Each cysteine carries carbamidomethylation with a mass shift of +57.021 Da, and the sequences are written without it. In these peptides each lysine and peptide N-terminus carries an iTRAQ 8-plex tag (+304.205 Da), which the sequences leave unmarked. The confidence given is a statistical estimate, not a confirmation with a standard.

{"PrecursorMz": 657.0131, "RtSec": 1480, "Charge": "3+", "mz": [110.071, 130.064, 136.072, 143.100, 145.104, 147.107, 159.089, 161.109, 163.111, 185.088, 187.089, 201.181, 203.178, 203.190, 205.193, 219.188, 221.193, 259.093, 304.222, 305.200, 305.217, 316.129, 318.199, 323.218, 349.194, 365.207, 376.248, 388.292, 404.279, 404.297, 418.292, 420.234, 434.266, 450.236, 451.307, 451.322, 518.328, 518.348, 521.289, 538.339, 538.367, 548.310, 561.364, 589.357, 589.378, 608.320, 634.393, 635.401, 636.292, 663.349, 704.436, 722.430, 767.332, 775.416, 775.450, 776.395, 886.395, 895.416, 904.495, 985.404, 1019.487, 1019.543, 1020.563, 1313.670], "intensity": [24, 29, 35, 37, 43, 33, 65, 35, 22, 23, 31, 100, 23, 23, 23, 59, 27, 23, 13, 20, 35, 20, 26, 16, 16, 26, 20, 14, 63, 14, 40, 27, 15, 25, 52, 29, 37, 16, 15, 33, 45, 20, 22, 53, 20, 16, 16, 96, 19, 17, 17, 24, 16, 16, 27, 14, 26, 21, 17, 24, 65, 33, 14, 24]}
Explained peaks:
451.322  y1
635.401  y3
318.199  y3 2+
722.430  y4
404.279  b1
518.328  b2
589.357  b3
775.450  b4
904.495  b5
704.436  y4-H2O
561.364  a3
Best hit: VNAWEDPMSPSK (firm, 99%)
Calculated monoisotopic mass: 1968.0236 Da
Precursor error: -3.1 ppm
Cleavages seen: 8 of 11
Taxon: Arachis hypogaea
Neutral mass: 1968.017 Da
Residues whose order the peaks leave open: D6-M8, P10-S11

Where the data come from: The sample was sourced from Arachis hypogaea. The protease used was trypsin. The mass spectrometer used for acquisition was TripleTOF 5600.